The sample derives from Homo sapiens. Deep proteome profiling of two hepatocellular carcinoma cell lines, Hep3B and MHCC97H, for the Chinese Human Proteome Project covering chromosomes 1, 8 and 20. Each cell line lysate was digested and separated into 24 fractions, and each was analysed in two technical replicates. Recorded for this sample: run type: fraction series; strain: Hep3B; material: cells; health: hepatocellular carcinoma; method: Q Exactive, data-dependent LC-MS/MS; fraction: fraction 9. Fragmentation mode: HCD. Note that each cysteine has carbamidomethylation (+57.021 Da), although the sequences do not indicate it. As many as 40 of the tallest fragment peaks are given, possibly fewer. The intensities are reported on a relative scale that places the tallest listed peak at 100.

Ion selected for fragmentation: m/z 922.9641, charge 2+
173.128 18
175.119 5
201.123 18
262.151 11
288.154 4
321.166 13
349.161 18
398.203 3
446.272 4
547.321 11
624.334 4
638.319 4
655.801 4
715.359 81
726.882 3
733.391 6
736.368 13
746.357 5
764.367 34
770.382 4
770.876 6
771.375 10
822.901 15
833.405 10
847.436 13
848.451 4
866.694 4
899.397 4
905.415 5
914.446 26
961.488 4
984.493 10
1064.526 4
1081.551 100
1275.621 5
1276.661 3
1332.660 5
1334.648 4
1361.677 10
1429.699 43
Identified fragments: 173.13 (a2) | 175.12 (y1) | 201.12 (b2) | 262.15 (y2) | 288.15 (b3) | 349.16 (internal PHN) | 398.20 (b4-18) | 446.27 (y4) | 547.32 (y5) | 638.32 (y11^2+) | 715.36 (y13^2+) | 733.39 (y6) | 736.37 (a8) | 746.36 (b8-18) | 764.37 (b8) | 770.38 (y14-18^2+) | 770.88 (y14-17^2+) | 771.38 (y14-17^2+ isotope) | 822.90 (y15^2+) | 847.44 (y7) | 914.45 (precursor-17^2+) | 984.49 (y8) | 1064.53 (y9-17) | 1081.55 (y9) | 1275.62 (y11) | 1332.66 (y12) | 1429.70 (y13)
Likeliest peptide: SLSQPGGHPHNWTAISR (prob. 99%)
Modifications: none
Chemical formula: C80H121N27O24
Explained intensity: 87%
Bond coverage: 13 of 16
Protein's organism: Homo sapiens
Order not shown by the fragments: S1-L2, G7-H8, A14-I15